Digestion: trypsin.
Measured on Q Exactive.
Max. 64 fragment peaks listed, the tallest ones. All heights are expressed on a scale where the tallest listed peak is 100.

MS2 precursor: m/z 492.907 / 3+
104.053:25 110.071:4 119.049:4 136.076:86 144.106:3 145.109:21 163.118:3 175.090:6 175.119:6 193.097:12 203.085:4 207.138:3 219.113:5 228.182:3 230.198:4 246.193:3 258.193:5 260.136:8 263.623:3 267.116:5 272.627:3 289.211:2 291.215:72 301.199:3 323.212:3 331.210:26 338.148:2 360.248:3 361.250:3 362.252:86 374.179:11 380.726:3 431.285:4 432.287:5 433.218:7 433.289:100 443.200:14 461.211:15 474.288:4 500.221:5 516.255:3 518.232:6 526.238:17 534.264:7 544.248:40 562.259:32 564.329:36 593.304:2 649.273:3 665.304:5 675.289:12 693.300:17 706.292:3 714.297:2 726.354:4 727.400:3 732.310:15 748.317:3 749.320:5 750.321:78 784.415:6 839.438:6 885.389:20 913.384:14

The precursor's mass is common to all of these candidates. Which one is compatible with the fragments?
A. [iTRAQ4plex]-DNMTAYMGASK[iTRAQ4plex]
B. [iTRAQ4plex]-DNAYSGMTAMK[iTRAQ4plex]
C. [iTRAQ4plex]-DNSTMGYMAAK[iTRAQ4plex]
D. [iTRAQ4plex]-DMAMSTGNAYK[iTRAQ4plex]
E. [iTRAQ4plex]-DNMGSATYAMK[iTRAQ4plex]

(C)
Number of matched b and y ions: 3 for A, 3 for B, 13 for C, 2 for D and 4 for E.

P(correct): 99%
Fragment annotation:
433.29	y3
136.08	Y immonium
362.25	y2
750.32	b6
291.22	y1
544.25	b4-H2O
564.33	y4
562.26	b4
104.05	M immonium
145.11	cleaved tag
885.39	a7
693.30	b5
732.31	b6-H2O
461.21	b3
443.20	b3-H2O
913.38	b7
675.29	b5-H2O
374.18	b2
260.14	b1
433.22	a3
534.26	a4
175.09	MA-CO internal
784.42	y6
665.30	a5
203.09	MA internal
727.40	y5